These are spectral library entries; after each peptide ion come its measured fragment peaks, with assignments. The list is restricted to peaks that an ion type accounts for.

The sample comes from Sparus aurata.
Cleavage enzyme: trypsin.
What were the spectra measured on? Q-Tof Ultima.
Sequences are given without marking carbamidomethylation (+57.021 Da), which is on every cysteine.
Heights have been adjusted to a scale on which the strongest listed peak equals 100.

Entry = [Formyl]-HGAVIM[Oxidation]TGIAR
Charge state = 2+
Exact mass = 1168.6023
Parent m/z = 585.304
#MZ;I(rel);label
166.066;9;b1
175.122;13;y1
195.089;11;a2
205.079;11;b2-H2O
223.084;57;b2
229.130;10;y2-NH3
246.156;6;y2
266.127;27;a3
276.112;31;b3-H2O
294.120;75;b3
365.195;15;a4
375.180;23;b4-H2O
389.223;6;y7^2
393.190;40;b4
399.226;6;y4-NH3
416.262;21;y4
488.257;14;b5-H2O
500.288;10;y5-NH3
506.264;7;b5
517.311;28;y5
576.298;6;precursor-H2O^2
600.347;57;y6-CH4SO
664.341;12;y6
713.436;100;y7-CH4SO
777.421;15;y7
812.502;65;y8-CH4SO
876.494;8;y8
883.536;38;y9-CH4SO
940.556;58;y10-CH4SO
1004.552;10;y10
END
Probability: 85%